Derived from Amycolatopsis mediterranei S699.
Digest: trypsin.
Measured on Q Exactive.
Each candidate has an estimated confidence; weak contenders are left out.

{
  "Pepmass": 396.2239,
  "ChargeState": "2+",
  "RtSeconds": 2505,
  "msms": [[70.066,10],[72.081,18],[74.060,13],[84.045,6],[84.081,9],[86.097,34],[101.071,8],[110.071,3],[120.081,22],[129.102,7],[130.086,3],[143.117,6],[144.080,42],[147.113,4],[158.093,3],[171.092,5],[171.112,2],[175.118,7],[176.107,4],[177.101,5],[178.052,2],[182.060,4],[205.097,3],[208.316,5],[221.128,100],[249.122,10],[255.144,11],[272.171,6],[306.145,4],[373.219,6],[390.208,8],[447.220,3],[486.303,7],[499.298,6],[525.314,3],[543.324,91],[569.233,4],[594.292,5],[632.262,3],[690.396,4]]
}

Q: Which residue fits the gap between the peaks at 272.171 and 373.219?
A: The gap is 101.048, which matches threonine (T), residue mass 101.048.

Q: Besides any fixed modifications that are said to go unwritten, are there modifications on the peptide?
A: No, there is none to report.

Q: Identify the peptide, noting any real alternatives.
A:
1. TFGLTPR - 99%

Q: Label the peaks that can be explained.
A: 70.066: imm. P | 74.060: a1 | 86.097: imm. L/I | 120.081: imm. F | 143.117: int GL-28 | 158.093: y1-17 | 171.112: int GL | 175.118: y1 | 177.101: int FG-28 | 205.097: int FG | 221.128: a2 | 249.122: b2 | 255.144: y2-17 | 272.171: y2 | 306.145: b3 | 373.219: y3 | 486.303: y4 | 525.314: y5-18 | 543.324: y5 | 690.396: y6